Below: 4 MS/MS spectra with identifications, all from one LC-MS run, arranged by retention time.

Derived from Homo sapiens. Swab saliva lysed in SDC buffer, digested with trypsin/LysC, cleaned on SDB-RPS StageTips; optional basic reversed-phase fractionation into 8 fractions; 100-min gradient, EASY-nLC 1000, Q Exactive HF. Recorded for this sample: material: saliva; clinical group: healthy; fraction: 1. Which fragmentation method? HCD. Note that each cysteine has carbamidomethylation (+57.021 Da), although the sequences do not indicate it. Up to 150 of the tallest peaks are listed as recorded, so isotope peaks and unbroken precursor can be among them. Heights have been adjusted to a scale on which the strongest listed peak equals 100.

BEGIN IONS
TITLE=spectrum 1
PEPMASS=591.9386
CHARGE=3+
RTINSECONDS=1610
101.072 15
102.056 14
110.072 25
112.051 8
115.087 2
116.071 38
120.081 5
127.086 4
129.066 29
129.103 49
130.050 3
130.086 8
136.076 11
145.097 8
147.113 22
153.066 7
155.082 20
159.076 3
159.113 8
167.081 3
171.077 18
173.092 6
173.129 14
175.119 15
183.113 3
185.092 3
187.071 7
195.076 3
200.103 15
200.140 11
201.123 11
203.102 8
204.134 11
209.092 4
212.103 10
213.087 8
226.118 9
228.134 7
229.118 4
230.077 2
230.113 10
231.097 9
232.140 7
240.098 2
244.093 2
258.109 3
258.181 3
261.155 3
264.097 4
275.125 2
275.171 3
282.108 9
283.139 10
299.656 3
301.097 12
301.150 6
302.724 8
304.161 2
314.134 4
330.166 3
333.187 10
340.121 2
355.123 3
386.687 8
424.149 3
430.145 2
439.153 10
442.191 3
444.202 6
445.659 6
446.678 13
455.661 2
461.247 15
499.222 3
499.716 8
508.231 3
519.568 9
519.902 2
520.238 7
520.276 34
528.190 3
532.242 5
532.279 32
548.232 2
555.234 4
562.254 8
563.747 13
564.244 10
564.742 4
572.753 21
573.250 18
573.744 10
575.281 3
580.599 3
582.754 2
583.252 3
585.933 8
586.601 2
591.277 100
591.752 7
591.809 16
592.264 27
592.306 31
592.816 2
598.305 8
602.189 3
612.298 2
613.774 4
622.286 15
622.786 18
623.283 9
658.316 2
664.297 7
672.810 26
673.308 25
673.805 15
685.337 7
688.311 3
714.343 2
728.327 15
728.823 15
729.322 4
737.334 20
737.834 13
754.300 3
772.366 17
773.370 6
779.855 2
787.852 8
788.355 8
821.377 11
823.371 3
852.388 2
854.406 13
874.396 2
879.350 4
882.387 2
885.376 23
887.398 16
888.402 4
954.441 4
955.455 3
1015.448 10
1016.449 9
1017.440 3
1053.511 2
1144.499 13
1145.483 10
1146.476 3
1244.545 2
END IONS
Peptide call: AGATQ[Deamidated]TVEQDSSHQTGR (confident, 99%)
Precursor mass error: +0.8 ppm
Intensity explained: 41%
Backbone bonds with an ion: 15 of 16
Identified fragments: 129.066 is b_2, 672.810 is y_12^2+, 673.308 is y_12^2+ isotope, 110.072 is imm H, 572.753 is y_10^2+, 737.334 is y_13^2+, 573.250 is y_10^2+ isotope, 622.786 is y_11^2+ isotope, 772.366 is y_7, 887.398 is prec^2+, 461.247 is y_4, 728.823 is y_13-NH3^2+, 175.119 is y_1, 673.805 is y_12^2+ 2nd isotope, 200.103 is b_3, 622.286 is y_11^2+, 101.072 is a_2, 728.327 is y_13-H2O^2+, 102.056 is imm E, 737.834 is y_13^2+ isotope, 563.747 is y_10-H2O^2+, 1144.499 is y_10, 212.103 is int(GAT-H2O), 333.187 is y_3, 230.113 is int(GAT), 283.139 is b_4-H2O, 1015.448 is y_9, 564.244 is y_10-H2O^2+ isotope, 623.283 is y_11^2+ 2nd isotope, 1016.449 is y_9 isotope, 788.355 is y_14^2+ isotope, 787.852 is y_14^2+, 386.687 is y_7^2+, 598.305 is y_5, 585.933 is prec-H2O^3+, 499.716 is y_9-NH3^2+, 232.140 is y_2, 664.297 is y_12-NH3^2+, 685.337 is y_6, 773.370 is y_7 isotope, 301.150 is b_4, 444.202 is y_8^2+, 729.322 is y_13-NH3^2+ isotope, 564.742 is y_10-H2O^2+ 2nd isotope, 613.774 is y_11-NH3^2+, 330.166 is int(Q[Deamidated]TV), 508.231 is y_9^2+, 823.371 is y_15^2+, 499.222 is y_9-H2O^2+, 299.656 is y_5^2+, 612.298 is b_7-H2O

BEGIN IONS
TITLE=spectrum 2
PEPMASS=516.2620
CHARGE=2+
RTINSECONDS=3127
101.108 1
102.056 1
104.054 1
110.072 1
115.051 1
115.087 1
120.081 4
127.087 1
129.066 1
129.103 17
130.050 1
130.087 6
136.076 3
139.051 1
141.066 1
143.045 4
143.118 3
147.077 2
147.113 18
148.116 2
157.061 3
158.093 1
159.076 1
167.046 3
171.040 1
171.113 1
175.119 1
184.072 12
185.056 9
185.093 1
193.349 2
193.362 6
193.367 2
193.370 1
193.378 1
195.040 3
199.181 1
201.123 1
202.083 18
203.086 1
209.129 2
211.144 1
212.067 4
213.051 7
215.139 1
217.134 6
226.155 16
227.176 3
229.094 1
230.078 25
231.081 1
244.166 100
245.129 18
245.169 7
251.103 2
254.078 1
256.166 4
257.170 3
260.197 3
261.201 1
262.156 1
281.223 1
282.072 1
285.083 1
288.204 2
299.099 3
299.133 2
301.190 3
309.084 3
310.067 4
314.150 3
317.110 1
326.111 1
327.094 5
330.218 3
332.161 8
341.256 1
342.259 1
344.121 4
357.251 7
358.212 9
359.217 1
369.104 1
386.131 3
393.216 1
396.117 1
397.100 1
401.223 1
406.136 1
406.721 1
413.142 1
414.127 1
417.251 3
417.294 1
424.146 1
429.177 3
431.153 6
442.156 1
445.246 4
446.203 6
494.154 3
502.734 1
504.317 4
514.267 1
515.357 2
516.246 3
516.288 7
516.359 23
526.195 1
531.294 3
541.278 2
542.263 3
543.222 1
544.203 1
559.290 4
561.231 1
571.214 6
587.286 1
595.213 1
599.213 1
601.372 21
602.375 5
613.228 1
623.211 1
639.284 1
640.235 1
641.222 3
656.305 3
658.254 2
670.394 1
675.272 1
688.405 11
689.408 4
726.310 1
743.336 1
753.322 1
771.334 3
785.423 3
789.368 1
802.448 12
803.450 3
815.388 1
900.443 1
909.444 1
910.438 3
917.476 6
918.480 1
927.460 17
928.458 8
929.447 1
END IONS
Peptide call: NDNSPFIPK (confident, 99%)
Precursor mass error: +1.1 ppm
Intensity explained: 62%
Backbone bonds with an ion: 8 of 8
Identified fragments: 244.166 is y_2, 230.078 is b_2, 601.372 is y_5, 202.083 is a_2, 245.129 is int(PF), 147.113 is y_1, 129.103 is y_1-H2O, 226.155 is y_2-H2O, 802.448 is y_7, 688.405 is y_6, 358.212 is int(PFI), 332.161 is int(SPF), 245.169 is y_2 isotope, 357.251 is y_3, 213.051 is b_2-NH3, 917.476 is y_8, 446.203 is int(NSPF), 130.087 is y_1-NH3, 217.134 is int(PF-CO), 431.153 is b_4, 327.094 is b_3-NH3, 602.375 is y_5 isotope, 445.246 is int(SPFI), 344.121 is b_3, 120.081 is imm F, 504.317 is y_4, 212.067 is b_2-H2O, 689.408 is y_6 isotope, 785.423 is y_7-NH3, 803.450 is y_7 isotope, 771.334 is b_7-NH3, 314.150 is int(SPF-H2O), 301.190 is y_5^2+, 299.099 is int(DNS-H2O), 658.254 is b_6-NH3, 148.116 is y_1 isotope, 299.133 is int(NSP), 185.093 is int(SP), 359.217 is int(PFI) isotope, 414.127 is b_4-NH3, 203.086 is a_2 isotope, 918.480 is y_8 isotope, 413.142 is b_4-H2O, 101.108 is imm K, 675.272 is b_6, 326.111 is b_3-H2O, 317.110 is int(DNS), 393.216 is y_7-NH3^2+, 900.443 is y_8-NH3, 231.081 is b_2 isotope, 670.394 is y_6-H2O, 211.144 is int(IP)

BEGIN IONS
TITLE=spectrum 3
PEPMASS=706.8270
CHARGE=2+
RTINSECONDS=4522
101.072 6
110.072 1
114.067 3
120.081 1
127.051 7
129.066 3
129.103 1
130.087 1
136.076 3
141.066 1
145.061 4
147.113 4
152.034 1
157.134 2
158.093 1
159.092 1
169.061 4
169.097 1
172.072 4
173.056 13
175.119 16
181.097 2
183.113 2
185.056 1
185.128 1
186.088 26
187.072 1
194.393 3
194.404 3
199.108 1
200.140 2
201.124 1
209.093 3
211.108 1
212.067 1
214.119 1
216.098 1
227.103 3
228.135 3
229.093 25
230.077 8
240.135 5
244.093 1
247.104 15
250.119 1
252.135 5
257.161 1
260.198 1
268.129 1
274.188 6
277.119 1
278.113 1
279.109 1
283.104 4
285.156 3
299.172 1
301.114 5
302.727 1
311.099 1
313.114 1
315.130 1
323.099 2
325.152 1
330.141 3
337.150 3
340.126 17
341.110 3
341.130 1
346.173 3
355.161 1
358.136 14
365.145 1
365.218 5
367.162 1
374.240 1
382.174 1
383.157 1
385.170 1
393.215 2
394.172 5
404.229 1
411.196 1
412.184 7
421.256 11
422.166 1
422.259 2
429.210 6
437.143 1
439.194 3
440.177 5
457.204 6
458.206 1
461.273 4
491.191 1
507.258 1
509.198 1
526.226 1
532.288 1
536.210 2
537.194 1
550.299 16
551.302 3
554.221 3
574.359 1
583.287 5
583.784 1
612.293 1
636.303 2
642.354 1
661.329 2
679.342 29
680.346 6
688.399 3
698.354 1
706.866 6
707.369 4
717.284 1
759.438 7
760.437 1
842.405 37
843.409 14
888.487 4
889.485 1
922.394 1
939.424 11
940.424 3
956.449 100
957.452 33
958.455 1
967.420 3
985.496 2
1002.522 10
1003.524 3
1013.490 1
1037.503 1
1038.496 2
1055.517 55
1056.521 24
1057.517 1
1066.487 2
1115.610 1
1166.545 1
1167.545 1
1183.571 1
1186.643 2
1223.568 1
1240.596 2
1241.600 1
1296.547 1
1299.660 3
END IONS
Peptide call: GDGQVNYEEFVR (confident, 99%)
Precursor mass error: +1.9 ppm
Intensity explained: 70%
Backbone bonds with an ion: 10 of 11
Identified fragments: 956.449 is y_7, 1055.517 is y_8, 842.405 is y_6, 957.452 is y_7 isotope, 679.342 is y_5, 186.088 is int(GQ), 1056.521 is y_8 isotope, 340.126 is b_4-H2O, 550.299 is y_4, 175.119 is y_1, 358.136 is b_4, 843.409 is y_6 isotope, 173.056 is b_2, 939.424 is y_7-NH3, 421.256 is y_3, 230.077 is b_3, 429.210 is a_5, 101.072 is imm Q, 274.188 is y_2, 457.204 is b_5, 680.346 is y_5 isotope, 583.287 is y_9-H2O^2+, 301.114 is int(DGQ), 440.177 is b_5-NH3, 145.061 is a_2, 285.156 is int(GQV), 940.424 is y_7-NH3 isotope, 341.110 is b_4-NH3, 439.194 is b_5-H2O, 136.076 is imm Y, 551.302 is y_4 isotope, 554.221 is b_6-NH3, 228.135 is int(QV), 330.141 is a_4, 661.329 is y_5-H2O, 1240.596 is y_10, 422.259 is y_3 isotope, 1038.496 is y_8-NH3, 200.140 is int(QV-CO), 1223.568 is y_10-NH3, 1057.517 is y_8 2nd isotope, 612.293 is y_10-NH3^2+, 958.455 is y_7 2nd isotope, 1166.545 is y_9-NH3, 458.206 is b_5 isotope, 214.119 is int(VN), 158.093 is y_1-NH3, 257.161 is y_2-NH3, 583.784 is y_9-H2O^2+ isotope, 1241.600 is y_10 isotope, 532.288 is y_4-H2O, 120.081 is imm F, 212.067 is b_3-H2O, 404.229 is y_3-NH3, 717.284 is b_7-NH3, 1183.571 is y_9, 250.119 is int(NY-CO), 277.119 is int(EF), 1037.503 is y_8-H2O, 278.113 is int(NY), 341.130 is b_4-H2O isotope, 1167.545 is y_9-NH3 isotope

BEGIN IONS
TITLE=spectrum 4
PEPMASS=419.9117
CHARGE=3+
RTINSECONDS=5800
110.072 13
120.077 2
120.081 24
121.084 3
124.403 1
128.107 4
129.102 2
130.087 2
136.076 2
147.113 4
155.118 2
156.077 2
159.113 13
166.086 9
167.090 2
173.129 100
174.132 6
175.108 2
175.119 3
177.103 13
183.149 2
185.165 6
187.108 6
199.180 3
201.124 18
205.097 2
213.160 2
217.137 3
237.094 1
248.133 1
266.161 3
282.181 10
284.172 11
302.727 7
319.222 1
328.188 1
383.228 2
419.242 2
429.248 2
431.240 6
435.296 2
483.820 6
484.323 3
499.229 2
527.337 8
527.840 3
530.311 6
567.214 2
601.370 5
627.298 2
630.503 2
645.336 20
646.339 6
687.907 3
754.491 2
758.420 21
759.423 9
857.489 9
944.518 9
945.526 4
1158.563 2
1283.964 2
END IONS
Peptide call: SILSVIDVFHK (confident, 99%)
Precursor mass error: +0.3 ppm
Intensity explained: 73%
Backbone bonds with an ion: 9 of 10
Identified fragments: 173.129 is a_2, 120.081 is imm F, 758.420 is y_6, 645.336 is y_5, 201.124 is b_2, 159.113 is int(SV-CO), 110.072 is imm H, 284.172 is y_2, 944.518 is y_8, 759.423 is y_6 isotope, 857.489 is y_7, 185.165 is int(VI-CO), 187.108 is int(SV), 174.132 is a_2 isotope, 431.240 is y_3, 530.311 is y_4, 646.339 is y_5 isotope, 945.526 is y_8 isotope, 147.113 is y_1, 266.161 is y_2-H2O, 121.084 is imm F isotope, 429.248 is y_7^2+, 129.102 is y_1-H2O, 213.160 is int(VI), 130.087 is y_1-NH3, 383.228 is b_4-H2O, 499.229 is int(DVFH), 328.188 is int(VID)